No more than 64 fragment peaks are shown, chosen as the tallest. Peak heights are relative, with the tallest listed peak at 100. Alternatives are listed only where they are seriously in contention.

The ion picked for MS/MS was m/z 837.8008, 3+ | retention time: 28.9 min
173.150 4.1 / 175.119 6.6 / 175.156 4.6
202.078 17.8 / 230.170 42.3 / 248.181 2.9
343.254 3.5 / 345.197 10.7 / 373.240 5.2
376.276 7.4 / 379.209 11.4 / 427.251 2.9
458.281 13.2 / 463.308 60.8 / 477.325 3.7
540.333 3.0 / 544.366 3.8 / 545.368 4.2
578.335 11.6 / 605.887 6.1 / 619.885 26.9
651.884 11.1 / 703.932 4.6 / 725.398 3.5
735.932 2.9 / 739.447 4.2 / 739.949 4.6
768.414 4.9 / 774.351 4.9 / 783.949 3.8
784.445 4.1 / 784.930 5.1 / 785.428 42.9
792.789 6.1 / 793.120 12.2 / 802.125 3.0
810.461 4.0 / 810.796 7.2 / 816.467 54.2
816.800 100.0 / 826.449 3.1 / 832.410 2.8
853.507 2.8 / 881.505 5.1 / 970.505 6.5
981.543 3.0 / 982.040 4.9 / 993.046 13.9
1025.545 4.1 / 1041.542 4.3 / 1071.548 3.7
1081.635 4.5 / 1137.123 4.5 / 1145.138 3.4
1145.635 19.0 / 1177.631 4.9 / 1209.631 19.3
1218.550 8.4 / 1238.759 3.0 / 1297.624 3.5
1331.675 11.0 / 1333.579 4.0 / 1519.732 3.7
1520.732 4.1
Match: (tmt)-M(ox)NLNNIK(tmt)PAAGSTFN(deam)SK(tmt)
Match confidence: 0.99
Chemical formula: C101[13C]12H186N25[15N]3O33S
Monoisotopic mass: 2510.3771 Da
Error: +1.4 ppm
Matched intensity: 51%
Cleavages seen: 9 of 16
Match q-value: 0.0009
Precursor neutral mass: 2510.381 Da
Residues whose order the peaks leave open: M1-I6, P8-A9, G11-S12
Assigned peaks: y1 (376.276) | y2 (463.308) | y3 (578.335) | y4 (725.398) | y5 (826.449) | y7 (970.505) | y8 (1041.542) | y10 (1209.631) | y11(2+) (783.949) | b7(2+) (651.884) | b9(2+) (735.932) | b2-CH4SO (427.251) | b3-CH4SO (540.333) | b6-CH4SO (881.505) | b7-CH4SO (1238.759) | parent-CH4SO(3+) (816.467) | tag ion (230.170) | y11(2+)+i (784.445) | parent-CH4SO(3+)+i (816.800)

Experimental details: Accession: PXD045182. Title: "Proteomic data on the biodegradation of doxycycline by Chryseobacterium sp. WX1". Species sampled: Chryseobacterium sp. P567. The proteins were cleaved with trypsin. Fragmentation: HCD; instrument: Orbitrap Exploris 480.